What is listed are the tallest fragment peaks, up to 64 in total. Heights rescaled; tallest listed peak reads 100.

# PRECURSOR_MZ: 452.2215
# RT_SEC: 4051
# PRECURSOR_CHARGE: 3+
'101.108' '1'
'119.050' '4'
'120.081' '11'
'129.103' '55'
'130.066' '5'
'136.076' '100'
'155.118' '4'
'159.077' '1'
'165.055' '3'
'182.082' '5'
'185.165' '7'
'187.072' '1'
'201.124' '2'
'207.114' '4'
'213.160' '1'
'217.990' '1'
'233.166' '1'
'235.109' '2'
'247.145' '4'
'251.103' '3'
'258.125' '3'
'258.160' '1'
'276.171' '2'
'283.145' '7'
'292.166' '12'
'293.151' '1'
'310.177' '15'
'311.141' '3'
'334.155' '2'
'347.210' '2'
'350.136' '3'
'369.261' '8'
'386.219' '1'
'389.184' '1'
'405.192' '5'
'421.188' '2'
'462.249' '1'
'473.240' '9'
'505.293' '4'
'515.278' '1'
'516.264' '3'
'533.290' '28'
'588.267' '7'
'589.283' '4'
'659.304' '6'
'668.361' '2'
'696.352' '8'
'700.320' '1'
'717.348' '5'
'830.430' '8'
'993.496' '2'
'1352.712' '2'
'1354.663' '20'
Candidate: KFWAYADYKY (prob. 99%)
Mods: none
Matched intensity: 61%
Backbone bonds with an ion: 8 of 9
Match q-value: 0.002
Protein match: HSPB1-associated protein 1 (HSPBAP1, Q96EW2)
Location: 122-131
Species: Homo sapiens
Precursor neutral mass: 1353.643 Da
Order not shown by the fragments: K1-F2
Interpreted peaks: 101.108: a(1); 120.081: F immonium; 136.076: Y immonium; 159.077: AD-28 internal; 182.082: y(1); 187.072: AD internal; 207.114: AY-28 internal; 235.109: AY internal; 258.125: WA internal; 258.160: b(2)-18; 276.171: b(2); 292.166: y(2)-18; 293.151: y(2)-17; 310.177: y(2); 334.155: FW internal; 350.136: YAD internal; 405.192: FWA internal; 421.188: WAY internal; 462.249: b(3); 473.240: y(3); 505.293: a(4); 515.278: b(4)-18; 516.264: b(4)-17; 533.290: b(4); 588.267: y(4); 659.304: y(5); 668.361: a(5); 696.352: b(5)
Probably co-isolated: VLFYLQNHRY (3+, m/z 451.58): 213.160: b(2); 589.283: y(4); 717.348: y(5); 830.430: y(6); 993.496: y(7)

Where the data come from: The sample is from Homo sapiens. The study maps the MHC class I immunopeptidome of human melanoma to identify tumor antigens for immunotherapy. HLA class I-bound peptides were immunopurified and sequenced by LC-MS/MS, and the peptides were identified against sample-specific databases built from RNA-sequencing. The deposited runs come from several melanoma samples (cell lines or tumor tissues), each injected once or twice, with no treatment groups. Recorded for this sample: extract: MHC class I immunoprecipitated peptides. No digest: the peptides were measured without adding a protease. Recorded on orbitrap.